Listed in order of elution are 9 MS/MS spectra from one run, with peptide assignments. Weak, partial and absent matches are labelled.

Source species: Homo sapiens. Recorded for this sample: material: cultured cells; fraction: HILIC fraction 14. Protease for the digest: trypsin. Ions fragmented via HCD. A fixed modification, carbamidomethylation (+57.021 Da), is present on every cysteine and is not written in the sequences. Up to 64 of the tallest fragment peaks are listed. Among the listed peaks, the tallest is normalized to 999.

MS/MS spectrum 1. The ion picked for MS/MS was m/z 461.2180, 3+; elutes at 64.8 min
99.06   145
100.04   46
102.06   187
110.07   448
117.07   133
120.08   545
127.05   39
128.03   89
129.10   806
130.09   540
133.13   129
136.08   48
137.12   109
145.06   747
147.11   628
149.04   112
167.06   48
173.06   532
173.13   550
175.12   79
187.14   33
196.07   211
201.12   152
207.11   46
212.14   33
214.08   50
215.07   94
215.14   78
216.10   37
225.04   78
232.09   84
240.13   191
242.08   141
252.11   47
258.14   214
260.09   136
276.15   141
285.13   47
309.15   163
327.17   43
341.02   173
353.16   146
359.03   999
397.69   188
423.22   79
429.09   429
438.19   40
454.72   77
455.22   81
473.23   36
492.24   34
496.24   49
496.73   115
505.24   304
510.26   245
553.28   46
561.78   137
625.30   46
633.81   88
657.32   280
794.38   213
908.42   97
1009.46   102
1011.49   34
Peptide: N(+0.98)GSLTNHFSFEK
Chance of being right: 99%
Bond coverage: 11 of 11
Protein: Trifunctional purine biosynthetic protein adenosine-3 (GART, P22102)
Residues whose order the peaks leave open: none
Fragment ions: y1-H2O+ at 129.10; a2+ at 145.06; y1+ at 147.11; int. SL-CO at 173.13; imm(F) at 120.08; y1-NH3+ at 130.09; b2+ at 173.06; imm(H) at 110.07; y8++ at 505.24; y5+ at 657.32; y4+ at 510.26; y2-H2O+ at 258.14; y6+ at 794.38; y6++ at 397.69; imm(E) at 102.06; int. SL at 201.12; int. TNH at 353.16; y2+ at 276.15; b3-H2O+ at 242.08; y9++ at 561.78; b3+ at 260.09; y8-NH3++ at 496.73; y8+ at 1009.46; y7+ at 908.42; y11++ at 633.81; a3+ at 232.09; p-H2O+++ at 455.22; y3+ at 423.22; int. LT at 215.14; y7++ at 454.72; y8-H2O++ at 496.24; int. NH at 252.11; int. HF at 285.13; y11-NH3++ at 625.30; int. TN at 216.10; y4-H2O+ at 492.24; int. LT-CO at 187.14

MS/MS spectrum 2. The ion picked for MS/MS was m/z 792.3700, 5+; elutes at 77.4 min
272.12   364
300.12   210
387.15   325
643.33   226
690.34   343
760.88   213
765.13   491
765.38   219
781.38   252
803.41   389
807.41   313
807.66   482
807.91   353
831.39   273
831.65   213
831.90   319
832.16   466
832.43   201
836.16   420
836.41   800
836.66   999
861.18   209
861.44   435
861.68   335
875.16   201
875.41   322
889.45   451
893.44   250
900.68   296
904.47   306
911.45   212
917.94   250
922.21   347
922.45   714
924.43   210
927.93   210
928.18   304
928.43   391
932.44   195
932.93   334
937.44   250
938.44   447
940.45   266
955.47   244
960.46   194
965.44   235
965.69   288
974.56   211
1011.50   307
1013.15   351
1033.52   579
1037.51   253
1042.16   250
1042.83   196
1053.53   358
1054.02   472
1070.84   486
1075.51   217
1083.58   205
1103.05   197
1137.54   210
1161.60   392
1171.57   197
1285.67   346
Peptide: VMETSAQSSGDHQEQHVSVQEMQELKETLNQAETK at M+1
Chance of being right: 60%
Competing matches: VMETSAQ(+0.98)SSGDHQEQHVSVQEMQELKETLNQAETK (10%); VMETSAQSSGDHQEQ(+0.98)HVSVQEMQELKETLNQAETK (10%); VMETSAQSSGDHQ(+0.98)EQHVSVQEMQELKETLNQAETK (10%); none of these (10%)
Protein: Nucleoprotein TPR (TPR, P12270)
Fragment ions (best match): y9+ at 1033.52; y28+++ at 1070.84; y10+ at 1161.60; y7+ at 803.41; y18++ at 1053.53; y6+ at 690.34; y8+ at 904.47; y20+++ at 781.38; y24+++ at 955.47; y20++ at 1171.57; y19++ at 1103.05; y16++ at 960.46

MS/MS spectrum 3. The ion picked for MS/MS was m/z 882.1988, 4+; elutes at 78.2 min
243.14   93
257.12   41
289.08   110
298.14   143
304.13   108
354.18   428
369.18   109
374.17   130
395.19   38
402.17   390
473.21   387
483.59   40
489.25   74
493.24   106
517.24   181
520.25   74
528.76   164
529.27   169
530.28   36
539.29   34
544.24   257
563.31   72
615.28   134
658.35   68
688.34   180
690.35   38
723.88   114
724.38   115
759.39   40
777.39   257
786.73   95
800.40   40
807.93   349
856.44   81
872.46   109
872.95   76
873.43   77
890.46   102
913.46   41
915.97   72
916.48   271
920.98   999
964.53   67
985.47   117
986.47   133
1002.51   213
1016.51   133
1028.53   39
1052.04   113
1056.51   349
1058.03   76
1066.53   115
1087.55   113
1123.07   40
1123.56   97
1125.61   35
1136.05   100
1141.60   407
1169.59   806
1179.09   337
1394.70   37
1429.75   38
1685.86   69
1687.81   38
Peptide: SFREPAPAEALPQQYPEPAPAALCGPPPRAPSR
Chance of being right: 90%
Bond coverage: 11 of 32
Protein: Interferon regulatory factor 2-binding protein 1 (IRF2BP1, Q8IU81)
Residues whose order the peaks leave open: S1-E4, P5-A6, P7-A8, P12-Q13, P16-E17, P18-A19, P20-R33
Fragment ions: y18++ at 920.98; b11+ at 1169.59; int. PQQ at 354.18; a11+ at 1141.60; y16++ at 807.93; b10+ at 1056.51; y22++ at 1179.09; y19++ at 1002.51; int. PQQY at 517.24; b6+ at 688.34; b10++ at 528.76; int. EPA at 298.14; b9+ iso1 at 986.47; b9+ at 985.47; y14++ iso1 at 724.38; y20++ at 1066.53; y14++ at 723.88; int. APAE at 369.18; b9++ at 493.24; b8+ at 856.44; y20-NH3++ at 1058.03; b4+ at 520.25; int. QQ at 257.12; int. EPAP at 395.19; b13+ at 1394.70

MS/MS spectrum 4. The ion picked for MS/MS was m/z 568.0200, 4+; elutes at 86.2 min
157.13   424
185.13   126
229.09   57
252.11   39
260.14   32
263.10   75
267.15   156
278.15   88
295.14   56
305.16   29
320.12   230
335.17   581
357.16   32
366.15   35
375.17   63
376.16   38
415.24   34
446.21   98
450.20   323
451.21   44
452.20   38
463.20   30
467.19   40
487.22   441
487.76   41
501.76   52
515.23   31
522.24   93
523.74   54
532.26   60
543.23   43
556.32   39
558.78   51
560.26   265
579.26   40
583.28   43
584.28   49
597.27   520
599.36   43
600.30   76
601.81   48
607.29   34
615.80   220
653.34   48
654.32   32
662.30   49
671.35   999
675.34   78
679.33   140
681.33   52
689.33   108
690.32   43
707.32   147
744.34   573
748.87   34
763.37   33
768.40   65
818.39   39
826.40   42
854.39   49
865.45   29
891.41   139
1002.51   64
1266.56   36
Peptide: ALSQRDPPHNNFFFFDGMK at M+1
Chance of being right: 90%
Bond coverage: 14 of 18
Protein: SUMO-activating enzyme subunit 1 (SAE1, Q9UBE0)
Residues whose order the peaks leave open: A1-L2, S3-R5, M18-K19
Fragment ions: b6+ at 671.35; y3+ at 335.17; y6+ at 744.34; y5+ at 597.27; int. SQRD at 487.22; a2+ at 157.13; y4+ at 450.20; int. PPHNN at 560.26; int. FDG at 320.12; b11++ at 615.80; int. FF-CO at 267.15; int. PPHNNF at 707.32; y7+ at 891.41; b2+ at 185.13; b12++ at 689.33; int. PPHN at 446.21; y2+ at 278.15; int. FD at 263.10; b7+ at 768.40; b9+ at 1002.51; int. NN at 229.09; int. FF at 295.14; b9++ at 501.76; b10++ at 558.78; b6-H2O+ at 653.34; int. FFDG at 467.19; y5-H2O+ at 579.26; int. HN at 252.11; b5+ at 556.32; int. NNF at 376.16; y10+ at 1266.56; int. HNN at 366.15; b11-NH3++ at 607.29; y2-H2O+ at 260.14; b6-NH3+ at 654.32; int. PHNN at 463.20; b8+ at 865.45

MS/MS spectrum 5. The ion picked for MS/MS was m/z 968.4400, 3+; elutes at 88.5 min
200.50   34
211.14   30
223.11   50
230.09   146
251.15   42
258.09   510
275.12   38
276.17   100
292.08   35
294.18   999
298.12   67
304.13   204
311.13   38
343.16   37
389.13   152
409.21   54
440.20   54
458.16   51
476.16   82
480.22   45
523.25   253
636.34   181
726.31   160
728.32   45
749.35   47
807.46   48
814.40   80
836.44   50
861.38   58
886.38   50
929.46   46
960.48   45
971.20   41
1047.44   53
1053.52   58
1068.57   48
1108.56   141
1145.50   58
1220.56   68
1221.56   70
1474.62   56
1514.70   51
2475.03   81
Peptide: ASYPCMSLHGGIDQYDRDSIINDFK at M+1
Chance of being right: 50%
Competing matches: ASYPCMSLHGGIDQ(+0.98)YDRDSIINDFK (35%)
Protein: Probable ATP-dependent RNA helicase DDX46 (DDX46, Q7L014)
Fragment ions (best match): y2+ at 294.18; int. PC at 258.09; y4+ at 523.25; b3-H2O+ at 304.13; y5+ at 636.34; int. PCMSLH at 726.31; int. PCM at 389.13; int. PC-CO at 230.09; int. PCMS at 476.16; y18++ at 1053.52; y3+ at 409.21; b9+ at 1047.44; y7+ at 836.44; int. LH at 251.15; int. IND at 343.16; int. CM at 292.08

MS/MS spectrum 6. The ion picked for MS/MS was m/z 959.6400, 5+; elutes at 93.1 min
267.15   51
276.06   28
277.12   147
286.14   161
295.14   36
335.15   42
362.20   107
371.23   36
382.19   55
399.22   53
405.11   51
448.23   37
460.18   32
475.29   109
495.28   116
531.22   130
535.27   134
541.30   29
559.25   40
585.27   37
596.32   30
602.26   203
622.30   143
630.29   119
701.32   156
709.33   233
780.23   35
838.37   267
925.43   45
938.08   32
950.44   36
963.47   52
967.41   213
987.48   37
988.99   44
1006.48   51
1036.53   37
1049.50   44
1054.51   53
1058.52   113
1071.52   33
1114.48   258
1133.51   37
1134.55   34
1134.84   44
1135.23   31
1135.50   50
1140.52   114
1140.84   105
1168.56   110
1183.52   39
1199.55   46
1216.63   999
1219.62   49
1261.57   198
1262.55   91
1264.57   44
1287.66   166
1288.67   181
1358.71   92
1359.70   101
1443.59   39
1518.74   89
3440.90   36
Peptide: LMHLTSEELNPNPDKEKPPCNAQELEECDIFFEESSSLCR at M+1
Chance of being right: 80%
Competing matches: none of these (20%)
Fragment ions: y7+ at 838.37; y9+ at 1114.48; y6+ at 709.33; y8+ at 967.41; y10+ at 1261.57; y5+ at 622.30; y4+ at 535.27; b4+ at 495.28; b29+++ at 1140.52; b10+ at 1168.56; b3+ at 382.19; b9+ at 1054.51; int. ECD at 405.11; b17++ at 988.99; y2+ at 335.15; b9-H2O+ at 1036.53; y3+ at 448.23; b5+ at 596.32

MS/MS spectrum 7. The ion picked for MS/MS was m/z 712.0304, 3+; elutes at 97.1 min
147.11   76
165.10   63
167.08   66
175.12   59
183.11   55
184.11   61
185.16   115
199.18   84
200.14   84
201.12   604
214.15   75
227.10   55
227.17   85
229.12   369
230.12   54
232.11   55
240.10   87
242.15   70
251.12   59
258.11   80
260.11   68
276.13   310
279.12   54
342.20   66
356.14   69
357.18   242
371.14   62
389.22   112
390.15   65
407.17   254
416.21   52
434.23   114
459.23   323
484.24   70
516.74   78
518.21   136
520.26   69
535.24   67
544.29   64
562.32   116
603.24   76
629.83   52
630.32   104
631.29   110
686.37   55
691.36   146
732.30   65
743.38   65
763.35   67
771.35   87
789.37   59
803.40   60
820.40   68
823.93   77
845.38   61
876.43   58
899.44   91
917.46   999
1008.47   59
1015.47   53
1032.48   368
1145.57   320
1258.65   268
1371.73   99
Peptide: VEQMFQILLDPEEKGTEK
Chance of being right: 99%
Bond coverage: 13 of 17
Protein: Protein unc-45 homolog A (UNC45A, Q9H3U1)
Residues whose order the peaks leave open: V1-E2, F5-Q6, G15-E17
Fragment ions: y8+ at 917.46; a2+ at 201.12; b2+ at 229.12; y9+ at 1032.48; y8++ at 459.23; y10+ at 1145.57; int. FQ at 276.13; y11+ at 1258.65; int. QMF at 407.17; b3+ at 357.18; y6+ at 691.36; y5+ at 562.32; y4+ at 434.23; int. FQI at 389.22; y12+ at 1371.73; y8-H2O+ at 899.44; int. EQ-H2O at 240.10; int. IL at 227.17; int. IL-CO at 199.18; int. EQ at 258.11; y9++ at 516.74; y14++ at 823.93; y1+ at 147.11; int. QI-CO at 214.15; int. QI at 242.15; int. PEEK at 484.24; int. MFQI at 520.26; int. PEE at 356.14; int. QM at 260.11; y7+ at 820.40; int. QMFQ at 535.24; b6+ at 763.35; int. LLD at 342.20; int. MF-CO at 251.12; b7+ at 876.43; y12++ at 686.37; int. PE at 227.10; int. QM-CO at 232.11; int. MF at 279.12; y4-H2O+ at 416.21; y11++ at 629.83

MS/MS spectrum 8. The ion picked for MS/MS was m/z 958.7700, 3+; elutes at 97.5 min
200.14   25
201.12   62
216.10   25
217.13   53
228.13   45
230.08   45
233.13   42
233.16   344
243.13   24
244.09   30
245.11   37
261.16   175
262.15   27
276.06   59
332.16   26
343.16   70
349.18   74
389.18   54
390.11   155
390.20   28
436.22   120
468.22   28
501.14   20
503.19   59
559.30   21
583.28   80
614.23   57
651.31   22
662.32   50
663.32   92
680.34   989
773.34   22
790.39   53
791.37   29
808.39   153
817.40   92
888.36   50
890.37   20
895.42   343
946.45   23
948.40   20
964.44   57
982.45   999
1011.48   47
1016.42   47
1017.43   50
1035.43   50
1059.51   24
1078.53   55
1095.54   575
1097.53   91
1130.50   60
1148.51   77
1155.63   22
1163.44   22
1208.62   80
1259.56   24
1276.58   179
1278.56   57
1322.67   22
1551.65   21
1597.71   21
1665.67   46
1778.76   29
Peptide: FLENFCHSLQCDNLLSSQPFSSSR at M+1
Chance of being right: 90%
Bond coverage: 18 of 23
Protein: Sex comb on midleg-like protein 2 (SCML2, Q9UQR0)
Residues whose order the peaks leave open: F1-L2, N4-F5, C6-H7, C11-D12, S23-R24
Fragment ions: y9+ at 982.45; y6+ at 680.34; y10+ at 1095.54; a2+ at 233.16; y8+ at 895.42; b10+ at 1276.58; b2+ at 261.16; int. CDN at 390.11; y7+ at 808.39; y4+ at 436.22; y6-NH3+ at 663.32; y11+ at 1208.62; y5+ at 583.28; b9+ at 1148.51; y3+ at 349.18; int. DNL at 343.16; int. SL at 201.12; b9-H2O+ at 1130.50; int. CDNL at 503.19; int. CD at 276.06; y9-H2O+ at 964.44; y7-H2O+ at 790.39; b8+ at 1035.43; y6-H2O+ at 662.32; b8-H2O+ at 1017.43; b13+ at 1665.67; int. DN at 230.08; int. NL at 228.13; int. EN at 244.09; y7-NH3+ at 791.37; b14+ at 1778.76; b3+ at 390.20; y2+ at 262.15; y3-NH3+ at 332.16; int. SQ at 216.10; int. NL-CO at 200.14; int. LE at 243.13; y12+ at 1322.67; b5+ at 651.31; b12+ at 1551.65; y14+ at 1597.71; b7+ at 948.40

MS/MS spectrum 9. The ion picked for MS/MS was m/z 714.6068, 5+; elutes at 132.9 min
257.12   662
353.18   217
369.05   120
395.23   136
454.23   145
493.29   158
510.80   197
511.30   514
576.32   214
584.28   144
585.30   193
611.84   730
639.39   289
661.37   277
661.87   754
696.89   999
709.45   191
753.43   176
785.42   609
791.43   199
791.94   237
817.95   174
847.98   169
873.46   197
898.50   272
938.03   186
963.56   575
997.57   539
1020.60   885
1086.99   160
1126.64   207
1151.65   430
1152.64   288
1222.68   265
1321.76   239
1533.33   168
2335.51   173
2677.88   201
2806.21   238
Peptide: LNDSNKILVQQTLNILQQLAVAMGPNIKQHVK
Chance of being right: 90%
Bond coverage: 15 of 31
Protein: Cytoskeleton-associated protein 5 (CKAP5, Q14008)
Residues whose order the peaks leave open: N2-I7, Q10-N14, L16-Q18, P25-I27, Q29-K32
Fragment ions: y13++ at 696.89; y9+ at 1020.60; y11++ at 611.84; int. QQ at 257.12; b7+ at 785.42; y8+ at 963.56; b9+ at 997.57; y4+ at 511.30; y5+ at 639.39; y31+++ at 1152.64; y12++ at 661.37; b8+ at 898.50; y11+ at 1222.68; b14++ iso1 at 791.94; y10++ at 576.32; b14++ at 791.43; y9++ at 510.80; y17++ at 938.03; y14++ at 753.43; b15++ at 847.98; y4-H2O+ at 493.29